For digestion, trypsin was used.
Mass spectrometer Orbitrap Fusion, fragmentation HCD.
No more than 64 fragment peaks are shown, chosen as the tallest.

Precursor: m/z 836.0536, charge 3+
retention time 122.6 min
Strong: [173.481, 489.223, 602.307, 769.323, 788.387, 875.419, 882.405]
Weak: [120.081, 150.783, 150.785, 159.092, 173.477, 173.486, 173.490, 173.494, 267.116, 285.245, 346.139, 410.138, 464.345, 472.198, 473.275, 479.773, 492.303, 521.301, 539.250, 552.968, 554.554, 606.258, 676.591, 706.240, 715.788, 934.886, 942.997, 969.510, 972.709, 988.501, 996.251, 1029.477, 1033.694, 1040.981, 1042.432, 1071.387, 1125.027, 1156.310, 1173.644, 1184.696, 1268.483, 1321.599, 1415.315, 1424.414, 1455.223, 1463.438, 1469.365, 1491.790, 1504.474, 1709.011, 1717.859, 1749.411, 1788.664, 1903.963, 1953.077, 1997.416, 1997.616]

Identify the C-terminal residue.
R = arginine.

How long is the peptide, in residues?
It has 21 residues.

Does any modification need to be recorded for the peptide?
Yes, it carries oxidation on M1 and carbamidomethylation on C19.

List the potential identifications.
M[Oxidation]FDPVYLFDEGSTISWIPC[Carbamidomethyl]GR (0.99)

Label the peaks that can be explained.
489.223 -> y4+, 875.419 -> y7+, 882.405 -> b7+, 788.387 -> y6+, 602.307 -> y5+, 769.323 -> b6+, 410.138 -> b3+, 159.092 -> Imm-W, 606.258 -> b5+, 988.501 -> y8+, 120.081 -> Imm-F, 473.275 -> int. PVYL, 346.139 -> b3-CH4SO+, 472.198 -> y4-NH3+, 539.250 -> int. YLFD, 1029.477 -> b8+, 267.116 -> a2+

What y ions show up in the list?
y4, y5, y6, y7 and y8.